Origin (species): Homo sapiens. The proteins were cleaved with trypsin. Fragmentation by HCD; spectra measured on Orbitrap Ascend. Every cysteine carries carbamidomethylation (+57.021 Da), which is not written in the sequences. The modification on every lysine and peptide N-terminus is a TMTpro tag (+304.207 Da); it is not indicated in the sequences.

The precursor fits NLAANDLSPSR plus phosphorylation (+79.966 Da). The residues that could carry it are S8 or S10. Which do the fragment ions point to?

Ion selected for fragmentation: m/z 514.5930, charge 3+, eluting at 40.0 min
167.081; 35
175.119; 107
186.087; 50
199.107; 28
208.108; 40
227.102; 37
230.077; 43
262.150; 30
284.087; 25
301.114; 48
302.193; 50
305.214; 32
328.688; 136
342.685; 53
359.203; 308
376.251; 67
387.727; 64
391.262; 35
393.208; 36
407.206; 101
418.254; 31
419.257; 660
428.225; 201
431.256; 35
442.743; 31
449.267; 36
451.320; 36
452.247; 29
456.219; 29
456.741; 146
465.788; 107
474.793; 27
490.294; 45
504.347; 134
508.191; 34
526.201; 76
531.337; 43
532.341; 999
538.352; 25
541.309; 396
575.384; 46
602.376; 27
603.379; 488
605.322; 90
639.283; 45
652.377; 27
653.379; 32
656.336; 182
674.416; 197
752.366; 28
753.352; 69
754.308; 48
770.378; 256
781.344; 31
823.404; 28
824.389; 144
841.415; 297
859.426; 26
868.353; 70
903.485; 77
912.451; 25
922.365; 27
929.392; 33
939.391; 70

The modified residue is S8: NLAANDLS[+79.9663]PSR. The observation of y2 at 262.150 and y3 at 359.203 is consistent with S8 and inconsistent with S10.

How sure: 99%
Marked peaks: y1 175.119; internal AN 186.087; internal ND 230.077; y2 262.150; internal AND 301.114; tag ion 305.214; y3 359.203; a1 391.262; b1 419.257; y4-H3PO4 428.225; a2 504.347; y4-H2O 508.191; y4 526.201; b2 532.341; y5-H3PO4 541.309; a3 575.384; b3 603.379; y5 639.283; y6-H3PO4 656.336; b4 674.416; y6 754.308; y7-H3PO4 770.378; y8-H3PO4 841.415; y7 868.353; b6 903.485; y9-H3PO4 912.451; y8-NH3 922.365; y8 939.391